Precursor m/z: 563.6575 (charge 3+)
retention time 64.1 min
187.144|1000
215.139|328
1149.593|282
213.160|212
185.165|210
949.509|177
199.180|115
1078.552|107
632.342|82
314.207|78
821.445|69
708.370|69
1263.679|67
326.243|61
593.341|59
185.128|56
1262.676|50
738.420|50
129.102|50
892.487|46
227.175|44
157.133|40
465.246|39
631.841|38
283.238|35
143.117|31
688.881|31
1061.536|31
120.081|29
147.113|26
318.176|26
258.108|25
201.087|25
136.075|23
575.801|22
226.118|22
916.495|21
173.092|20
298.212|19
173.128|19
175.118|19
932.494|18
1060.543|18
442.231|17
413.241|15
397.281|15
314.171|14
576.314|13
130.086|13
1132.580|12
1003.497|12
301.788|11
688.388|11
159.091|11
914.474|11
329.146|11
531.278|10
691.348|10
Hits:
- TIVIIAEGALDKFGNK - high, 99%
Formula: C77H129N19O23
Calculated mass: 1687.9509 Da
Precursor mass error: -0.1 ppm
Bond coverage: 13 of 15
Protein match: ATP-dependent 6-phosphofructokinase (SMACR_01314, A0A8S8ZWE2)
Protein positions: 306-321
Taxon: Sordaria macrospora
Neutral mass: 1687.951 Da
Order taken from the database: T1-I2, G14-N15
Annotated peaks: [(120.081, "imm F"), (129.102, "y1-H2O"), (130.086, "y1-NH3"), (147.113, "y1"), (157.133, "internal-IA-CO"), (173.092, "internal-AE-CO"), (185.128, "internal-IA"), (185.165, "internal-IV-CO"), (187.144, "a2"), (199.180, "internal-II-CO"), (201.087, "internal-AE"), (213.160, "internal-IV"), (215.139, "b2"), (227.175, "internal-II"), (258.108, "internal-AEG"), (298.212, "internal-IIA"), (314.171, "internal-IAE"), (314.207, "b3"), (318.176, "y3"), (326.243, "internal-IVI"), (329.146, "internal-AEGA"), (397.281, "internal-VIIA"), (465.246, "y4"), (576.314, "y5-NH3"), (593.341, "y5"), (631.841, "y12²⁺"), (688.388, "y13²⁺"), (691.348, "y6-NH3"), (708.370, "y6"), (821.445, "y7"), (892.487, "y8"), (949.509, "y9"), (1060.543, "y10-H2O"), (1061.536, "y10-NH3"), (1078.552, "y10"), (1149.593, "y11"), (1262.676, "y12"), (1263.679, "y12 isotope")]

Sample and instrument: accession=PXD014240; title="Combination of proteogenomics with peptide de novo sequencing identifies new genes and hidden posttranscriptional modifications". Species: Sordaria macrospora. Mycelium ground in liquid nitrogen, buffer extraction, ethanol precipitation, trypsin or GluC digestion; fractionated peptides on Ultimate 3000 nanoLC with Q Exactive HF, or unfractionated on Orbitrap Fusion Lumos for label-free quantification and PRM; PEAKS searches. Proteins were cut into peptides with trypsin.